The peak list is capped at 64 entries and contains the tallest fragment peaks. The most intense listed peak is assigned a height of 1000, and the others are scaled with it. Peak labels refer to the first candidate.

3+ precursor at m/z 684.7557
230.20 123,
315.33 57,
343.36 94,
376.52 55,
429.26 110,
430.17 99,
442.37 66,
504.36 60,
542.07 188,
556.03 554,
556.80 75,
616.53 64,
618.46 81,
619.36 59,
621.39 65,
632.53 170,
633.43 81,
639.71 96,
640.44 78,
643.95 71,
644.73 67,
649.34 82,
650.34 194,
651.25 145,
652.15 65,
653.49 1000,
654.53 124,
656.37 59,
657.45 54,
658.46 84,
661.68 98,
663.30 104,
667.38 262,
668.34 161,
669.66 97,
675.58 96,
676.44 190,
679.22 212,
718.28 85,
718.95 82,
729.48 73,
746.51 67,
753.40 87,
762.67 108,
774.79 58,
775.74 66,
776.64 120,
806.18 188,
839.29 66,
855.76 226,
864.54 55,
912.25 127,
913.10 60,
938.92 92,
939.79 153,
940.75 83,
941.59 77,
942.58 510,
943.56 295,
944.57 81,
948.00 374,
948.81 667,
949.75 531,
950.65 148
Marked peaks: a1 at 315.33, b1 at 343.36, b2 at 442.37, y2 at 504.36, b6++ at 556.03, b4 at 616.53, y3 at 618.46, y7++ at 650.34, b9++ at 718.28, y8++ at 718.95, y4-NH3 at 729.48, y4 at 746.51, b5 at 753.40, y9++ at 762.67, y10++ at 806.18, b11++ at 839.29, y11++ at 855.76, y6 at 942.58, y6 iso1 at 943.56
Sequence: [TMT6plex]-LVSSHK[TMT6plex]PVQNQK[TMT6plex]
Conf.: confident, 99%
Molecular formula: C83[13C]12H161N22[15N]3O24; Calculated monoisotopic mass: 2051.2460 Da; Precursor error: -0.4 ppm; Matched intensity: 30%; Cleavages seen: 10 of 11; Protein match: Aurora kinase A (AURKA, O14965); Residues the ladder does not order: P7-V8

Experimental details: Source organism: Homo sapiens. Experimental condition: material: GFP-trap pulldown from cultured cells; treatment: GFP-trap pull-down; method: TMT 10plex, high-pH fractionated, SPS-MS3, Proteome Discoverer result file. Proteolytic enzyme: trypsin. Fragmentation technique: CID. Expect fragment mass errors of up to 0.5 m/z.